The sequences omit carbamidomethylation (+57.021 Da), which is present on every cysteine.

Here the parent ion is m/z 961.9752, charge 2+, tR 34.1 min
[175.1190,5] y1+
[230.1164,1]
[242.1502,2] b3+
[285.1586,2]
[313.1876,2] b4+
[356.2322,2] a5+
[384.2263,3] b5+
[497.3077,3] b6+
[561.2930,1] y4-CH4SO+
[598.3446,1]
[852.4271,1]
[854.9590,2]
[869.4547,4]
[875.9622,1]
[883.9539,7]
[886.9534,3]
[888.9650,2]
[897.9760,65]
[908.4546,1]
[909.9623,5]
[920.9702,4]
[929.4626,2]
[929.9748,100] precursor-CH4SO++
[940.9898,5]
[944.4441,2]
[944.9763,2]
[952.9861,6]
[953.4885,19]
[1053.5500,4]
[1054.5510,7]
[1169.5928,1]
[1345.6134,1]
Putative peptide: AAVAALTGSQEAVEM(+15.99)M(+15.99)RR
Chance of being right: 90%
Mods: oxidation on M15 and oxidation on M16
Elemental formula: C77H135N25O28S2
Calculated monoisotopic mass: 1921.9350 Da
Precursor mass error: +0.4 ppm
Matched intensity: 44%
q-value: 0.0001
Order not fixed by the main ion series: A1-V3, T7-R17

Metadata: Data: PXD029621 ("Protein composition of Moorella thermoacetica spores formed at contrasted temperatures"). Source organism: Moorella thermoacetica ATCC 39073. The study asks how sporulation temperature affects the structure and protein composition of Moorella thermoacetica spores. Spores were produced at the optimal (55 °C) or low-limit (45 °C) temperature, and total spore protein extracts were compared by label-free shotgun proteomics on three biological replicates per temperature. Proteolytic enzyme: trypsin. Tandem mass spectra were obtained on Exactive Plus by means of HCD fragmentation.